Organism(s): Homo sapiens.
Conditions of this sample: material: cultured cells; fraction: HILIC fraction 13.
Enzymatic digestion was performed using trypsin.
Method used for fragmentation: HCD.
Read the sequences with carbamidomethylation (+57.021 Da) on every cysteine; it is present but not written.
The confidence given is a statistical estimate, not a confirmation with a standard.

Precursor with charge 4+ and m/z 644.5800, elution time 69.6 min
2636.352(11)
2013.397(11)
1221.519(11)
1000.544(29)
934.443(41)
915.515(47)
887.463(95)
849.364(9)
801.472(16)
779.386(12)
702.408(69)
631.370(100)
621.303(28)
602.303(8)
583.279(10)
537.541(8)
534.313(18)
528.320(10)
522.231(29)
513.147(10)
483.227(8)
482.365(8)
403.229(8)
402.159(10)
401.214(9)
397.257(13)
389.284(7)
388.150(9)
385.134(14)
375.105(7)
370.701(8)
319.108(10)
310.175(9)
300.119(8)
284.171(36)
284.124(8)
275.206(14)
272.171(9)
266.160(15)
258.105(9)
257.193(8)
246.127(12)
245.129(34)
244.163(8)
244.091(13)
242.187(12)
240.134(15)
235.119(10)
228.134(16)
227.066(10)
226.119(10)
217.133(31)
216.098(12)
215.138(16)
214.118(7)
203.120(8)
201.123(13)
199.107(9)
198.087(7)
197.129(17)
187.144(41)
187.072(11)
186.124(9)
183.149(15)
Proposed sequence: LKQSGEPFLQDGSCINVAPHLHK
ID confidence: 99%
Also possible: -
Formula: C113H179N33O34S
Monoisotopic mass: 2574.3013 Da
Matched intensity: 43%
Cleavages seen: 11 of 22
Protein match: Lysine-specific demethylase 3B (KDM3B, Q7LBC6)
Taxon: Homo sapiens
Precursor neutral mass: 2574.291 Da
Stretches of unproven order: L1-K2, Q3-P7, Q10-I15, H22-K23
Annotated peaks:
mz,ion
284.17,y2
397.26,y3
534.31,y4
631.37,y5
702.41,y6
801.47,y7
915.52,y8
242.19,b2
370.70,b7++
887.46,b8
1000.54,b9
266.16,y2-H2O
779.39,y14-H2O++
284.12,int(GEP)
401.21,int(KQSG)